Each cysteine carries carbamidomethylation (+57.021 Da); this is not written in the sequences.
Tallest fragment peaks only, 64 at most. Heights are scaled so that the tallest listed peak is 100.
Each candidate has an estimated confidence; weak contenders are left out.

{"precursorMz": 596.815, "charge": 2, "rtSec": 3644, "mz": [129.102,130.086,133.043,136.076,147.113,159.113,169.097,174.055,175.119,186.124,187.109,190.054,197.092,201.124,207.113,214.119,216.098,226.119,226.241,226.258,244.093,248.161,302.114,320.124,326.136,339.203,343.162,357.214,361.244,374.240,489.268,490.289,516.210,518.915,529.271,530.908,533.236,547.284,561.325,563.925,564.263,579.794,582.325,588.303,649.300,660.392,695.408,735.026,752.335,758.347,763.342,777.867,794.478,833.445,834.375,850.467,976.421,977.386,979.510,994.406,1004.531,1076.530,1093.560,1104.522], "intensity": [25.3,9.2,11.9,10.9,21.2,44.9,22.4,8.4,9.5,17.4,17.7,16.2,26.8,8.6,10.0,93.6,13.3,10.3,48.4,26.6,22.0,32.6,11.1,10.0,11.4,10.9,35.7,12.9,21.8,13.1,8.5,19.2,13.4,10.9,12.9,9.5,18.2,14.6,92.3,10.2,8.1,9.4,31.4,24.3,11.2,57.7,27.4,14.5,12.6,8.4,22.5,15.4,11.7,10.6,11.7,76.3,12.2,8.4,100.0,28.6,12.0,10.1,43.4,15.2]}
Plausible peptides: {"VNEW(kyn)VAEITK": "90%"}
PTMs: oxidation to kynurenine on W4; Theoretical neutral mass: 1191.6136 Da; Matched intensity: 58%; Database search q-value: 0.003; Neutral mass: 1191.615 Da; Stretches of unproven order: none
Assigned peaks: 147.113 [y(1)]; 248.161 [y(2)]; 361.244 [y(3)]; 490.289 [y(4)]; 561.325 [y(5)]; 660.392 [y(6)]; 850.467 [y(7)]; 979.510 [y(8)]; 1093.560 [y(9)]; 547.284 [y(9)^2+]; 214.119 [b(2)]; 343.162 [b(3)]; 533.236 [b(4)]; 129.102 [y(1)-H2O]; 130.086 [y(1)-NH3]; 833.445 [y(7)-NH3]; 1076.530 [y(9)-NH3]; 197.092 [b(2)-NH3]; 326.136 [b(3)-NH3]; 516.210 [b(4)-NH3]; 186.124 [a(2)]; 588.303 [parent-NH3^2+]; 216.098 [NE-CO internal]; 244.093 [NE internal]; 302.114 [EW(kyn)-H2O internal]; 320.124 [EW(kyn) internal]

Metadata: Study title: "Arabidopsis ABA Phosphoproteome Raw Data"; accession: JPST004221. Derived from Arabidopsis thaliana. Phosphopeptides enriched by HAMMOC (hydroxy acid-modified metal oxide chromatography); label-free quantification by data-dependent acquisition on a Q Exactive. Recorded for this sample: strain: Col-0; genotype: wild type; material: shoot; treatment: abscisic acid (ABA); dose: 50 µM; time: 90 min; extract: phosphopeptide enrichment (HAMMOC). Proteins were cut into peptides with trypsin. Measured on Q Exactive (HCD).